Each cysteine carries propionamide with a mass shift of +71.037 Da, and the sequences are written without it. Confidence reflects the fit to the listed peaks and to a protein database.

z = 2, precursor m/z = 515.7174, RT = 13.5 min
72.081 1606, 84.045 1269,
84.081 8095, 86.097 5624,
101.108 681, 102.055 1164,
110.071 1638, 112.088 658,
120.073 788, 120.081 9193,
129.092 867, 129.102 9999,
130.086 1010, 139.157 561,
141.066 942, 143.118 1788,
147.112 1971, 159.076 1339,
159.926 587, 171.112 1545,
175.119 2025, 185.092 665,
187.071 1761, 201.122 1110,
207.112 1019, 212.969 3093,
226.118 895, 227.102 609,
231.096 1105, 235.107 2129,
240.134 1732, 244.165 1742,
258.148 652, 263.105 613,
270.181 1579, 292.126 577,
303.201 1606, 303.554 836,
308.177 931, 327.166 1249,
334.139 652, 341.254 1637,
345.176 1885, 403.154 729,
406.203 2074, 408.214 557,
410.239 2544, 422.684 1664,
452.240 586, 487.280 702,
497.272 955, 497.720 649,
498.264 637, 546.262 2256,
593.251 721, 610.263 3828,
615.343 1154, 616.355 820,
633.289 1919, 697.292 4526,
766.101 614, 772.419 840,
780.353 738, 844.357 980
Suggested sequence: ADFSGM[Oxidation]SSGR
Certainty: near certain, 99%
Modifications: oxidation on M6 | Theoretical neutral mass: 1029.4186 Da | Bonds covered: 5 of 9 | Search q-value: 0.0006 | Organism: Bos taurus | Measured neutral mass: 1029.420 Da
Fragment matches: 112.088: immonium R-NH3; 120.081: immonium F; 159.076: a2; 175.119: y1; 187.071: b2; 292.126: int(FSG); 334.139: b3; 406.203: y4; 422.684: y8²⁺; 546.262: y6-CH4SO; 610.263: y6; 697.292: y7; 844.357: y8

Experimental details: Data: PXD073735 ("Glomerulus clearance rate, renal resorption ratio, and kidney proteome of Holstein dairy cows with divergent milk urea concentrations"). The sample derives from Bos taurus. Digestion: trypsin. The experiment used Q Exactive HF as its mass spectrometer.